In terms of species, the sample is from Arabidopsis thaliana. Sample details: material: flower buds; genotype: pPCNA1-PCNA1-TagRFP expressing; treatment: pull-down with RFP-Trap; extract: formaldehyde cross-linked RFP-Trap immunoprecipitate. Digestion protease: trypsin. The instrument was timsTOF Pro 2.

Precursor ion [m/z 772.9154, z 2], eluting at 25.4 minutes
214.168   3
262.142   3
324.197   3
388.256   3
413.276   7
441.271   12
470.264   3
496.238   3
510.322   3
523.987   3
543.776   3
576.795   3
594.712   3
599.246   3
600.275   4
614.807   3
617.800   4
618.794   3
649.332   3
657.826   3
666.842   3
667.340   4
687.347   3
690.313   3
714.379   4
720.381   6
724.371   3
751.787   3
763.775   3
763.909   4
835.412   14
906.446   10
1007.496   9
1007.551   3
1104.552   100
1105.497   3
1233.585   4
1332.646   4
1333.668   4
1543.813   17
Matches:
1. VIVEPTAN[+0.9840]GTSSLQK	99%
Mods: deamidation on N8
Molecular formula: C66H113N17O25
Theoretical neutral mass: 1543.8094 Da
Mass error: +4.5 ppm
Explained intensity: 68%
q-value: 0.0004
Observed mass: 1543.816 Da
Residues the ladder does not order: V1-I2, G9-S12, L13-K15
Peaks accounted for: 1104.552 -> y11 | 835.412 -> y8 | 441.271 -> b4 | 906.446 -> y9 | 1007.496 -> y10 | 413.276 -> a4 | 720.381 -> y7 | 1332.646 -> y13 | 667.340 -> y13++ 13C | 763.909 -> precursor-H2O++ | 714.379 -> y14-H2O++ | 1233.585 -> y12 | 657.826 -> y13-H2O++ | 388.256 -> y3 | 543.776 -> y11-H2O++ | 666.842 -> y13++